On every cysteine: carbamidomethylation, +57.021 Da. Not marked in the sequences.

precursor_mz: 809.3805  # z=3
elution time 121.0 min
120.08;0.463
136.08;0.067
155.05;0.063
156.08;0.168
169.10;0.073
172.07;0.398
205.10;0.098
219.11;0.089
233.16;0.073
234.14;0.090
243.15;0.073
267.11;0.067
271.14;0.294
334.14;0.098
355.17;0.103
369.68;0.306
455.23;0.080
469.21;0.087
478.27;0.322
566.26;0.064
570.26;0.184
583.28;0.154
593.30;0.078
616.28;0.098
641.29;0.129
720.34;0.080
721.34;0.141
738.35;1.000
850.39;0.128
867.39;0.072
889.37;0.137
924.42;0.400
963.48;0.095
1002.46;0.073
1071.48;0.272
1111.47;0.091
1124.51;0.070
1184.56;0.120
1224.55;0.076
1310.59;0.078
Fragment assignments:
738.35 y7
120.08 imm(F)
924.42 y9
172.07 b2
369.68 y7^2
271.14 b3
1071.48 y10
570.26 y5
156.08 y1
583.28 int. PATNAQ
641.29 y6
1184.56 y11
355.17 y3
616.28 b6-H2O
334.14 int. FGE
205.10 int. FG
1111.47 b11-H2O
469.21 y4
720.34 y7-H2O
455.23 int. PATNA
1224.55 b12-H2O
169.10 int. PA
243.15 a3
867.39 y8
136.08 imm(Y)
267.11 y2-NH3
155.05 b2-NH3
Candidate peptides: {"GNVFTDYSTGSILFGEPATNAQH": "99%"}
Modifications: none
Calculated monoisotopic mass: 2425.1186 Da
Bond coverage: 12 of 22
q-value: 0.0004
Measured neutral mass: 2425.120 Da

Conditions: Proteolysis was carried out with trypsin. MS/MS fragmentation: HCD.